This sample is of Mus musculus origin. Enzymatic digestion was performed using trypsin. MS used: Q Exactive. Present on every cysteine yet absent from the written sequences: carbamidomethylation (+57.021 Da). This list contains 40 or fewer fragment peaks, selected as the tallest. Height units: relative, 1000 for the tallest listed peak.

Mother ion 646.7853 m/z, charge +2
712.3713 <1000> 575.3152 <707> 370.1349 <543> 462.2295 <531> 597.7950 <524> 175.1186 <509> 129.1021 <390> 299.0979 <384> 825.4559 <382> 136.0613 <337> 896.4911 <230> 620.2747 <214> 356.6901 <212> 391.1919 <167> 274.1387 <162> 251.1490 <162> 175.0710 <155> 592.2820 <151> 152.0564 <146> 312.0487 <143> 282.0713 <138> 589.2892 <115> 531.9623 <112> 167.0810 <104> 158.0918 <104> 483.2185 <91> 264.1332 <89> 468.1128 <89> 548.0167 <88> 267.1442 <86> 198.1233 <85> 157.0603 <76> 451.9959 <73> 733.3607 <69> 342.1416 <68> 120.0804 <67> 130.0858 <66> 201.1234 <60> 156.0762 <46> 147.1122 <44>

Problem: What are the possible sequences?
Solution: S[Phospho]DNALHLASER
Confidence: 0.99
Runners-up: n/a

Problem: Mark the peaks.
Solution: y1 (175.1186) | y3 (391.1919) | y4 (462.2295) | y5 (575.3152) | y6 (712.3713) | y6++ (356.6901) | y7 (825.4559) | y8 (896.4911) | b4 (468.1128) | y1-NH3 (158.0918) | b3-H3PO4 (299.0979) | b4-H3PO4 (370.1349) | b5-H3PO4 (483.2185) | b6-H3PO4 (620.2747) | b7-H3PO4 (733.3607) | p-H3PO4++ (597.7950) | internal LH (251.1490)

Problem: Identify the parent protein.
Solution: Prickle-like protein 2 (Prickle2, Q80Y24), residues 696 to 706.

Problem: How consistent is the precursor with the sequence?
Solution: With a calculated m/z of 646.7852, the error comes to +0.2 ppm.

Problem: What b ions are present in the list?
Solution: b4.